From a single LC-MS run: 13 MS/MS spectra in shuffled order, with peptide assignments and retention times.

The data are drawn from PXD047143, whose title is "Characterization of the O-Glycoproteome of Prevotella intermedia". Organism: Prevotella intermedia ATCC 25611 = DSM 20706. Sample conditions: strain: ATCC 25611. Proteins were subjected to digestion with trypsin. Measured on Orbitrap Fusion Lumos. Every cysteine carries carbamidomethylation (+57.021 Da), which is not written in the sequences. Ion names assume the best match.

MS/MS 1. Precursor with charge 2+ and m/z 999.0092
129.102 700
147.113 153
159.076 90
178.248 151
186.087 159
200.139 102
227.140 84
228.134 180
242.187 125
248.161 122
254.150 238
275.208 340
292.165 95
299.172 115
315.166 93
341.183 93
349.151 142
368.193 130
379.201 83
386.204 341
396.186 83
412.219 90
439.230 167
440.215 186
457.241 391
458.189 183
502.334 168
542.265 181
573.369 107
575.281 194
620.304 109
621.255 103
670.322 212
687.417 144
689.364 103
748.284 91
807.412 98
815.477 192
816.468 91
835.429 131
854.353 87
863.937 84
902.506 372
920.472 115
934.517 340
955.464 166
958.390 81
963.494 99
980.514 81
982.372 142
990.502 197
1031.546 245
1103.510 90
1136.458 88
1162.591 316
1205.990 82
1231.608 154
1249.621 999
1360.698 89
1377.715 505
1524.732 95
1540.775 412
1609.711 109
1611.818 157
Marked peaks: y12 at 1249.621, y1-H2O at 129.102, y13 at 1377.715, y14 at 1540.775, b5 at 457.241, y9 at 902.506, b4 at 386.204, y2 at 275.208, y11 at 1162.591, y10 at 1031.546, b3-H2O at 254.150, p-NH3++ at 990.502, y8 at 815.477, b5-NH3 at 440.215, LN internal at 228.134, y4 at 502.334, b5-H2O at 439.230, NA internal at 186.087, y15 at 1611.818, y12-H2O at 1231.608, y1 at 147.113, y6 at 687.417, NAY internal at 349.151, b8 at 835.429, b4-H2O at 368.193, LK internal at 242.187, LNA internal at 299.172, b16 at 1609.711, b6 at 620.304, y5 at 573.369, y13++ at 689.364, LN-CO internal at 200.139, y18++ at 963.494, YK internal at 292.165, SLN internal at 315.166, b2 at 159.076, y13-NH3 at 1360.698
Putative peptide: ASLNAYKSMESGANANLKK
Confidence: very high
Retention time: 25.2 min

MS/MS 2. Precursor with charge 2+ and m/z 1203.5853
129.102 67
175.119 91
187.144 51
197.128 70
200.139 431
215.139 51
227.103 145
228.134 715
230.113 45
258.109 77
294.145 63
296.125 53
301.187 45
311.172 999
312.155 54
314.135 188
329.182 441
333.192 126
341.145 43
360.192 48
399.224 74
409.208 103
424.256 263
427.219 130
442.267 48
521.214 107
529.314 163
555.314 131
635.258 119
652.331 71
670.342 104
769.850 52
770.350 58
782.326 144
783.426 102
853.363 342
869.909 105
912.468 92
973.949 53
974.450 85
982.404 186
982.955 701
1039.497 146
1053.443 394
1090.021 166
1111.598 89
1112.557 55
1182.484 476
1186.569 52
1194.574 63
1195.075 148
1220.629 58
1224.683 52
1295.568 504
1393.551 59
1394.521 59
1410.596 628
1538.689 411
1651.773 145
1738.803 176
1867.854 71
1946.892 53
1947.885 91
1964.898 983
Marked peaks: b3-H2O at 311.172, y17 at 1964.898, b2 at 228.134, y17++ at 982.955, y12 at 1410.596, y11 at 1295.568, y10 at 1182.484, b3 at 329.182, a2 at 200.139, y13 at 1538.689, y9 at 1053.443, y7 at 853.363, b4-H2O at 424.256, PES internal at 314.135, y8 at 982.404, y15 at 1738.803, y19++ at 1090.021, p-NH3++ at 1195.075, y18++ at 1039.497, y14 at 1651.773, PE internal at 227.103, y6 at 782.326, PESLK internal at 555.314, LPES internal at 427.219, y5 at 635.258, y4 at 521.214, y15++ at 869.909, PESLKD internal at 670.342, y1 at 175.119, y17-NH3 at 1947.885, b10 at 1111.598, y17-NH3++ at 974.450, y16 at 1867.854, IT-H2O internal at 197.128, p-H2O++ at 1194.574, y13++ isotope at 770.350, b3-NH3 at 312.155, y17-H2O at 1946.892, y17-H2O++ at 973.949, PES-H2O internal at 296.125, y13++ at 769.850, b11 at 1224.683, IT-CO internal at 187.144, IT internal at 215.139, b4 at 442.267, a3 at 301.187
Putative peptide: NITLPESLKDIEAEAFNGCER
Confidence: very high
Retention time: 48.9 min

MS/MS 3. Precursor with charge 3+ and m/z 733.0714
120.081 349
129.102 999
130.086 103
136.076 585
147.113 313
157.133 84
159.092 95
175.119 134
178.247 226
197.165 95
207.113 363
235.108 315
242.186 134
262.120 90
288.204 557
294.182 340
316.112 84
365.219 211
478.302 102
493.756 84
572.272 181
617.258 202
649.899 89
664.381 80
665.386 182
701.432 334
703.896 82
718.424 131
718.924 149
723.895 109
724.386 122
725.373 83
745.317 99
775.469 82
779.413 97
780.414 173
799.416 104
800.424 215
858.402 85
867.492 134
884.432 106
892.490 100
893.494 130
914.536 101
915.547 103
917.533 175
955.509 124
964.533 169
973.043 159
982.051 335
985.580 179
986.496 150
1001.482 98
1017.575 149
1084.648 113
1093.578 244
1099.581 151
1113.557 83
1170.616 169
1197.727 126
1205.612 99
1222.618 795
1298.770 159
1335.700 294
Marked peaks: Imm-Y at 136.076, y2 at 288.204, a2 at 207.113, y18++ at 982.051, y6 at 701.432, b2 at 235.108, y9 at 985.580, y17++ at 917.533, y18-H2O++ at 973.043, y12 at 1298.770, y13++ isotope at 718.924, y19++ at 1017.575, y1 at 175.119, y13++ at 718.424, y11 at 1197.727, b18++ at 955.509, y10 at 1084.648, y8 at 914.536, y12++ at 649.899, EGE internal at 316.112, b10 at 1113.557
Putative peptide: YAEGEVLHTLVANVGLKDLR
Confidence: very high
Likely also present: KIEEALDWIAFK/2 at m/z 731.90, with y1 at 147.113, b2 at 242.186, y2 at 294.182, y3 at 365.219, y4 at 478.302, y5 at 664.381, y6 at 779.413, b7 at 799.416, y7 at 892.490
Retention time: 44.6 min

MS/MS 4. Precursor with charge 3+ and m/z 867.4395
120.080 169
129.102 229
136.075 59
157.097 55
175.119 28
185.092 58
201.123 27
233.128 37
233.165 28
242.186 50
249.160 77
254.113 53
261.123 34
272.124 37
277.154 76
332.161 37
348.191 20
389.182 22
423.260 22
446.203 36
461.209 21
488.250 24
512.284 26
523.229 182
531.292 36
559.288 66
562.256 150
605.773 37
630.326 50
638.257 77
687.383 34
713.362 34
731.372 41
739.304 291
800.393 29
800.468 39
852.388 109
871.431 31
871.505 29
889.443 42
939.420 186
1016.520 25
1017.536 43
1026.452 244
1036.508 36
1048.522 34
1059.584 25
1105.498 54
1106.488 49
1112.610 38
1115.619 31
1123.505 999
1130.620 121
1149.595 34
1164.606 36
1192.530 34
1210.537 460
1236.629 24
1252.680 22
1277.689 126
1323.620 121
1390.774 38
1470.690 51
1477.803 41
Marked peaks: y10 at 1123.505, y11 at 1210.537, y6 at 739.304, y9 at 1026.452, y8 at 939.420, y4 at 523.229, Imm-F at 120.080, y10++ at 562.256, b13 at 1277.689, b12 at 1130.620, y12 at 1323.620, y7 at 852.388, y5 at 638.257, PYAGGI internal at 559.288, Imm-Y at 136.075, SP internal at 185.092, SP-CO internal at 157.097, y10-H2O at 1105.498, SPS-H2O internal at 254.113, y13 at 1470.690, b2 at 242.186, y10-NH3 at 1106.488, b15 at 1477.803, b8 at 800.468, b12-H2O at 1112.610, b14 at 1390.774, SPS internal at 272.124, PYA internal at 332.161, y11++ at 605.773, PY-CO internal at 233.128, PYAGG internal at 446.203, y11-H2O at 1192.530, PY internal at 261.123, b7 at 687.383, b9 at 871.505, y1 at 175.119, LS internal at 201.123, b11 at 1059.584, PYAG internal at 389.182, y8-H2O++ at 461.209, FLS internal at 348.191
Putative peptide: LKPYAGGIATSAFLSPSSITDCTSR
Confidence: very high
Retention time: 42.7 min

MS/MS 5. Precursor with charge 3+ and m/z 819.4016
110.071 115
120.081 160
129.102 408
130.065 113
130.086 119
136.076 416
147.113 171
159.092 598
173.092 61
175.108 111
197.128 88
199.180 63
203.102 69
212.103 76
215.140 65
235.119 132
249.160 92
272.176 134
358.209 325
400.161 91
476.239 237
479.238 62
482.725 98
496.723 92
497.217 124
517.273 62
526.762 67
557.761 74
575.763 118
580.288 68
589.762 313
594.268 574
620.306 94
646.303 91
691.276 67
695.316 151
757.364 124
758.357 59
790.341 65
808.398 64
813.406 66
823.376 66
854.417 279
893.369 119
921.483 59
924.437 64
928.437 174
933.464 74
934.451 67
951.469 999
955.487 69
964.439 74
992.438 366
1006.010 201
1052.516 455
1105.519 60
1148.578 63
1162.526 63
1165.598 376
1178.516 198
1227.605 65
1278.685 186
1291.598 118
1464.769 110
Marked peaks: y8 at 951.469, Imm-W at 159.092, PPHFD internal at 594.268, y9 at 1052.516, y1-H2O at 129.102, y10 at 1165.598, b9 at 992.438, y3 at 358.209, b10++ at 589.762, y7 at 854.417, y8++ at 476.239, b10 at 1178.516, y11 at 1278.685, b9-CH4SO at 928.437, y1 at 147.113, Imm-F at 120.081, PH internal at 235.119, y6 at 757.364, PHFD internal at 497.217, y1-NH3 at 130.086, b8 at 893.369, b11 at 1291.598, Imm-H at 110.071, a2 at 175.108, y12 at 1464.769, y5 at 620.306, b9++ at 496.723, HFD internal at 400.161, b11++ at 646.303, IT-H2O internal at 197.128, PN internal at 212.103, y8-H2O at 933.464, a9 at 964.439, b2 at 203.102, y8-NH3 at 934.451, y9++ at 526.762, p-H2O+++ at 813.406, IT internal at 215.140, b11-CH4SO at 1227.605, y10-NH3 at 1148.578, PPHF internal at 479.238
Putative peptide: TTDGKDM[+15.9949]QVWIITPPHFDPNK
Confidence: very high
Retention time: 39.5 min

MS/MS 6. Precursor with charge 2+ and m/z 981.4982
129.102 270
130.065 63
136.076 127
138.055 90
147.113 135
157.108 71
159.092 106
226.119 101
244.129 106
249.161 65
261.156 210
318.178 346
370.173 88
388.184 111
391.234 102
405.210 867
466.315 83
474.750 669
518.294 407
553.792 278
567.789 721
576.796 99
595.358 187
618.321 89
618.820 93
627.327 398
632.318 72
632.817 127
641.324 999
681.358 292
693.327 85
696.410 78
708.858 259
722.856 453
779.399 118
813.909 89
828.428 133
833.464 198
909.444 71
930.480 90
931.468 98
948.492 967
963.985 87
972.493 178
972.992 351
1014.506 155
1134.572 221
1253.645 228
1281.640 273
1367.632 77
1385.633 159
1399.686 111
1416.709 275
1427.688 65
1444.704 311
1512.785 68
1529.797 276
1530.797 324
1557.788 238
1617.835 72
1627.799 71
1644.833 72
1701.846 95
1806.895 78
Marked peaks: b10++ at 641.324, b8 at 948.492, y4 at 405.210, b9++ at 567.789, b8++ at 474.750, b11++ at 722.856, y5 at 518.294, p-NH3++ at 972.992, y3 at 318.178, a12 isotope at 1530.797, b11 at 1444.704, y6 at 681.358, a12 at 1529.797, a11 at 1416.709, b10 at 1281.640, y1-H2O at 129.102, b12 at 1557.788, a10 at 1253.645, b9 at 1134.572, y2 at 261.156, b7 at 833.464, b5 at 595.358, p-H2O++ at 972.493, y8 at 1014.506, y1 at 147.113, y7 at 828.428, Imm-Y at 136.076, b10-NH3++ at 632.817, b12++ at 779.399, y4-NH3 at 388.184, Imm-W at 159.092, y2-NH3 at 244.129, b8-NH3 at 931.468, b14 at 1701.846, b8-H2O at 930.480, b13-H2O++ at 813.909, b4 at 466.315, b6 at 696.410, y11 at 1367.632, b13 at 1644.833, b10-H2O++ at 632.318, b13-NH3 at 1627.799, b11-NH3 at 1427.688
Putative peptide: RPVIETHDWFYISGNK
Confidence: very high
Retention time: 35.2 min

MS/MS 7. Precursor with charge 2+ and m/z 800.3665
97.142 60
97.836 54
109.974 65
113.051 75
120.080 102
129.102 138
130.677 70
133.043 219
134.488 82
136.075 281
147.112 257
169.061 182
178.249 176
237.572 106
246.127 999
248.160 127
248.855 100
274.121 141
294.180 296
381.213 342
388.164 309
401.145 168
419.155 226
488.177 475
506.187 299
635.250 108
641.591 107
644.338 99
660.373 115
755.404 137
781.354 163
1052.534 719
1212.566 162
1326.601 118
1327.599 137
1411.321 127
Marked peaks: a2 at 246.127, y9 at 1052.534, b3 at 388.164, y1 at 147.112, a1 at 133.043, y10 at 1212.566, b2 at 274.121, y1-H2O at 129.102, y6 at 755.404, y11 isotope at 1327.599, y2 at 248.160, y11 at 1326.601
Putative peptide: CINCPEAHEQLTK
Confidence: very high
Retention time: 22.3 min

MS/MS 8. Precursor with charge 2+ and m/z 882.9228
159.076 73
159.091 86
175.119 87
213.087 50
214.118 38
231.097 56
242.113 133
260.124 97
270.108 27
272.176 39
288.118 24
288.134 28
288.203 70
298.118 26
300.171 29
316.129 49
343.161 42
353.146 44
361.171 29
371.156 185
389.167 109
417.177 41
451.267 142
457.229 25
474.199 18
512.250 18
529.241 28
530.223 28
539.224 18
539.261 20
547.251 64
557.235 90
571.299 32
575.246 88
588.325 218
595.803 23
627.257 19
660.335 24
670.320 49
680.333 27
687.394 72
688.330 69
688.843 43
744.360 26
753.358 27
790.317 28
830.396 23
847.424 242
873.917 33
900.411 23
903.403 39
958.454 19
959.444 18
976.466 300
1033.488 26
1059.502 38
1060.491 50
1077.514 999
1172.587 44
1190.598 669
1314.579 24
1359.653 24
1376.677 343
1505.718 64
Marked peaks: y8 at 1077.514, y9 at 1190.598, y10 at 1376.677, y7 at 976.466, y6 at 847.424, y4 at 588.325, b4-H2O at 371.156, y3 at 451.267, b3-H2O at 242.113, b4 at 389.167, b3 at 260.124, b5-H2O at 557.235, b5 at 575.246, y1 at 175.119, Imm-W at 159.091, b2 at 159.076, y5 at 687.394, y2 at 288.203, b6 at 688.330, a5 at 547.251, y11 at 1505.718, TE internal at 231.097, TE-H2O internal at 213.087, y8-NH3 at 1060.491, EW internal at 316.129, b6-H2O at 670.320, y9-H2O at 1172.587, y10++ at 688.843, TEW internal at 417.177, WL-CO internal at 272.176, y8-H2O at 1059.502, p-H2O++ at 873.917, y4-NH3 at 571.299, WL internal at 300.171, a4 at 361.171, EW-CO internal at 288.134, y10-NH3++ at 680.333, GTE-H2O internal at 270.108, y11++ at 753.358, EW-H2O internal at 298.118, y11-H2O++ at 744.360, y10-NH3 at 1359.653, a6 at 660.335, GTE internal at 288.118, b11 at 1314.579, y6-NH3 at 830.396, y9++ at 595.803, b8-H2O at 900.411, y8++ at 539.261, y7-H2O at 958.454, y7-NH3 at 959.444, GTEW internal at 474.199
Putative peptide: TGTEWLTECVHYLR
Confidence: very high
Retention time: 40.1 min

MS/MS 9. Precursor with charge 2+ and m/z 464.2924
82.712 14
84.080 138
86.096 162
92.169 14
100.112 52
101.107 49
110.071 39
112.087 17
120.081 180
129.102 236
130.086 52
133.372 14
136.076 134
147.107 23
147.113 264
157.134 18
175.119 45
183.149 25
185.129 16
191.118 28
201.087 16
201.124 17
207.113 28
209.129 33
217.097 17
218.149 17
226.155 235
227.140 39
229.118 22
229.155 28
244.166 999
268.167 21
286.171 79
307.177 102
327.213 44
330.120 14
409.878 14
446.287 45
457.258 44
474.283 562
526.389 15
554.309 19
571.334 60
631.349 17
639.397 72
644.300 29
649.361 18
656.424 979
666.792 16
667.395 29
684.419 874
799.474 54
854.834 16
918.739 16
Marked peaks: y2 at 244.166, a6 at 656.424, b6 at 684.419, b4 at 474.283, y1 at 147.113, y1-H2O at 129.102, y2-H2O at 226.155, Imm-F at 120.081, Imm-L/I at 86.096, Imm-K-NH3 at 84.080, b5++ at 286.171, b5 at 571.334, y1-NH3 at 130.086, Imm-K at 101.107, a4 at 446.287, b3 at 327.213, b4-NH3 at 457.258, y2-NH3 at 227.140, b6-NH3 at 667.395, b5-NH3 at 554.309, Imm-R-NH3 at 112.087
Putative peptide: RGLFPLPK
Confidence: very high
Retention time: 30.7 min

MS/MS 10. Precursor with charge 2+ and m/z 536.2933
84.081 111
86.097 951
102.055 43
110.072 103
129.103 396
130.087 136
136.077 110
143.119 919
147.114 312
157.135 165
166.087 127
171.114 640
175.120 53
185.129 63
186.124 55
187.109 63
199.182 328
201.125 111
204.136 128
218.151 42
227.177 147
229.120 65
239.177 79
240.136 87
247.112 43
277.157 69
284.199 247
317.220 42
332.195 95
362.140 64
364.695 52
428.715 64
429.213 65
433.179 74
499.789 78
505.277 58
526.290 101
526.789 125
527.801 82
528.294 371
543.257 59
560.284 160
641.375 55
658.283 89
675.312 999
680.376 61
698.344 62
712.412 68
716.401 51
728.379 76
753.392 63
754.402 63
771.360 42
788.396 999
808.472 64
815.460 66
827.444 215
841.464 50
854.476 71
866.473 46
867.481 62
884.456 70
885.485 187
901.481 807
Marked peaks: y7 at 788.396, y6 at 675.312, Imm-L/I at 86.097, a2 at 143.119, y8 at 901.481, b2 at 171.114, y1-H2O at 129.103, II-CO internal at 199.182, y1 at 147.114, b3 at 284.199, y5 at 560.284, II internal at 227.177, y1-NH3 at 130.087, ID-CO internal at 201.125, Imm-K-NH3 at 84.081, y3 at 332.195, y6-NH3 at 658.283, y8-NH3 at 884.456, ID internal at 229.120, y4-NH3 at 429.213, y5-NH3 at 543.257
Putative peptide: AVIIDNNGQK
Confidence: high
Likely also present: VM[+15.9949]DAIPQQR/2 at m/z 537.27, with y1 at 175.120, b2 at 247.112, b3 at 362.140, b4 at 433.179, y4 at 528.294, y5 at 641.375, y6 at 712.412, y7 at 827.444
Retention time: 22.0 min

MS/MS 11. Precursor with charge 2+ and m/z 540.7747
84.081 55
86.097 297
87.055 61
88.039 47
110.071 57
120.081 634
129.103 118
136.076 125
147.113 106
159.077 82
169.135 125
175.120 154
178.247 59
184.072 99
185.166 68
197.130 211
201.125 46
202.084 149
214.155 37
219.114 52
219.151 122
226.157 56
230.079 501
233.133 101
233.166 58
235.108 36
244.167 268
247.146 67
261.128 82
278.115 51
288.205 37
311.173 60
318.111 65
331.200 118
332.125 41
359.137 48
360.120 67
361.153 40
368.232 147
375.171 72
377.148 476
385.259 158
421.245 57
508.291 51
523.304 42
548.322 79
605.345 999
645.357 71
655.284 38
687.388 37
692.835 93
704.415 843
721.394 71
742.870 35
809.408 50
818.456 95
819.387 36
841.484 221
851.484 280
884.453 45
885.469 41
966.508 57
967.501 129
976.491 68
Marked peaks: y5 at 605.345, y6 at 704.415, Imm-F at 120.081, b2 at 230.079, b3 at 377.148, Imm-L/I at 86.097, y7 at 851.484, y3 at 385.259, y1 at 175.120, a2 at 202.084, y3-NH3 at 368.232, Imm-Y at 136.076, FV-CO internal at 219.151, y4 at 548.322, b3-NH3 at 360.120, FV internal at 247.146, a1 at 87.055, y8 at 966.508, b3-H2O at 359.137, Imm-D at 88.039, y6-NH3 at 687.388, y2 at 288.205
Putative peptide: NDFVGYPLR
Confidence: very high
Retention time: 36.1 min

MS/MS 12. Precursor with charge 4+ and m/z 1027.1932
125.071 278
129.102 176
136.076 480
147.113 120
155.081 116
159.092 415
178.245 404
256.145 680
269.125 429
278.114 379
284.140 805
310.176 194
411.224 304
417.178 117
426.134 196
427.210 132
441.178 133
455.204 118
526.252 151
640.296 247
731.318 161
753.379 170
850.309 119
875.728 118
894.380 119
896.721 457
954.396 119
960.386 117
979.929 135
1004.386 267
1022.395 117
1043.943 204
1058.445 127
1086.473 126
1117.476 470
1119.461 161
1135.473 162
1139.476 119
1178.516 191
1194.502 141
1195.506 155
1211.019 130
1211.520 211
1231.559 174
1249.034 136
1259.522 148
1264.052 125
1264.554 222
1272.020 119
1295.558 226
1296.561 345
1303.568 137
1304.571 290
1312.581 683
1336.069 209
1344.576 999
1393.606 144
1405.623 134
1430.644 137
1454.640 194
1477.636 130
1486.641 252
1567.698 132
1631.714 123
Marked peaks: y21++ at 1344.576, PW internal at 284.140, y21-CH4SO++ at 1312.581, PW-CO internal at 256.145, Imm-Y at 136.076, y17++ at 1117.476, y21+++ at 896.721, PGN internal at 269.125, Imm-W at 159.092, b2 at 278.114, y10 isotope at 1296.561, y3 at 411.224, b8-H2O at 1004.386, y5 at 640.296, y10 at 1295.558, y21-NH3++ at 1336.069, y16++ at 1043.943, YM[+15.9949]D internal at 426.134, y2 at 310.176, y1-H2O at 129.102, y10-CH4SO at 1231.559, y6 at 753.379, b9 at 1135.473, PGNWFE internal at 731.318, y4 at 526.252, b3 at 441.178, y12-NH3 at 1477.636, y13 at 1631.714, y1 at 147.113, b6 at 850.309, WPGN internal at 455.204, b8 at 1022.395, PG internal at 155.081
Putative peptide: YNYM[+15.9949]DFATLPWPGNWFEYYHAQHEM[+15.9949]ELNDTYK
Confidence: very high
Retention time: 51.4 min

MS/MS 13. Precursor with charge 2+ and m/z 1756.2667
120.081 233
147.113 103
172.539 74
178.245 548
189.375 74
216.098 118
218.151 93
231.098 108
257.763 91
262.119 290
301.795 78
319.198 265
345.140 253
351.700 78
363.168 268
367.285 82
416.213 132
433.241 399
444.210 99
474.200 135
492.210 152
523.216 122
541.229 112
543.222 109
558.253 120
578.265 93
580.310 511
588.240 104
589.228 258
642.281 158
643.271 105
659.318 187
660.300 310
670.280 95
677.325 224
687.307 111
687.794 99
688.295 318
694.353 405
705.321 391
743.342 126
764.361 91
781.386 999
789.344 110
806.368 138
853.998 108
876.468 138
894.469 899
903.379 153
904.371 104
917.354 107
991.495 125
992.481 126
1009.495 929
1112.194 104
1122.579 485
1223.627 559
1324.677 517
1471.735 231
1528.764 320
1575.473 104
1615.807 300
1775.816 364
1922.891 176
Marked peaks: y7 at 781.386, y9 at 1009.495, y8 at 894.469, y11 at 1223.627, y12 at 1324.677, y5 at 580.310, y10 at 1122.579, y6 at 694.353, y4 at 433.241, b6 at 705.321, y16 at 1775.816, y14 at 1528.764, b6-NH3 at 688.295, y15 at 1615.807, b2 at 262.119, b3 at 363.168, y3 at 319.198, b5-NH3 at 589.228, NTE internal at 345.140, Imm-F at 120.081, y13 at 1471.735, y6-NH3 at 677.325, y17 at 1922.891, b8-H2O at 903.379, b4 at 492.210, b7 at 806.368, b4-H2O at 474.200, y4-NH3 at 416.213, y9-H2O at 991.495, NT internal at 216.098, b6-H2O at 687.307, b7-NH3 at 789.344, TE internal at 231.098, b8-NH3 at 904.371, b5-H2O at 588.240, y1 at 147.113, TENV internal at 444.210, y2 at 218.151, y7-NH3 at 764.361
Putative peptide: FNTENVTDMGSMFNFCSGFTTLDLSNFNTAK as its M+1 isotope
Confidence: high
Retention time: 61.1 min